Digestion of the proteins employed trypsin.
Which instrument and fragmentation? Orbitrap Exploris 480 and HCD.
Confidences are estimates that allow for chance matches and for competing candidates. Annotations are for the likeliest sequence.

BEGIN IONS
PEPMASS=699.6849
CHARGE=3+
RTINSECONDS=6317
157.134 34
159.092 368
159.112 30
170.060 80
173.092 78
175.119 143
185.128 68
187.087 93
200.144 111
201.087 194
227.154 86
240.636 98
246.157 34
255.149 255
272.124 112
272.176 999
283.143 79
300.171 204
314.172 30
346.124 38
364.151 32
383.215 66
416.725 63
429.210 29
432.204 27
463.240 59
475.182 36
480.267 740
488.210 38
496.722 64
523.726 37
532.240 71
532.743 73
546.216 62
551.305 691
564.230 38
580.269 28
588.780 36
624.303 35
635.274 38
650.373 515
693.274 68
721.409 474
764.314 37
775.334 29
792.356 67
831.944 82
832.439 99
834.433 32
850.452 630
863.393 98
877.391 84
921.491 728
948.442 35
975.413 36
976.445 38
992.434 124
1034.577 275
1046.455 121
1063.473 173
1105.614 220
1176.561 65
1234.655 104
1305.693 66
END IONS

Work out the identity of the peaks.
{"y1": 175.119, "y2": 246.157, "y3": 383.215, "y4": 480.267, "y4++": 240.636, "y5": 551.305, "y6": 650.373, "y7": 721.409, "y8": 850.452, "y9": 921.491, "y10": 1034.577, "y11": 1105.614, "y12": 1234.655, "y13": 1305.693, "b2": 300.171, "b3": 429.210, "b6": 792.356, "b7": 863.393, "b8": 992.434, "b9": 1063.473, "b10": 1176.561, "y4-NH3": 463.240, "y8-H2O": 832.439, "y8-H2O++": 416.725, "a2": 272.176, "int. AL-CO": 157.134, "int. AE-CO": 173.092, "int. AL": 185.128, "int. AE": 201.087, "int. AEA": 272.124, "int. EAL": 314.172, "int. ETD": 346.124, "int. TDF": 364.151, "imm W": 159.092}

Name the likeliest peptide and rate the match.
WIETDFAEALAEAVAPHAR - 0.99

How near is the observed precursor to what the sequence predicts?
Theory gives m/z 699.6848; the error is then +0.1 ppm.

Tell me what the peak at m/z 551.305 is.
m/z 551.305 corresponds to y5, i.e. the last 5 residues (APHAR), charge 1+.

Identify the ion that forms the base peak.
Peak m/z 272.176 -> a2: the first 2 residues (WI), charge 1+, minus CO.

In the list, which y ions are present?
y1, y2, y3, y4, y5, y6, y7, y8, y9, y10, y11, y12 and y13.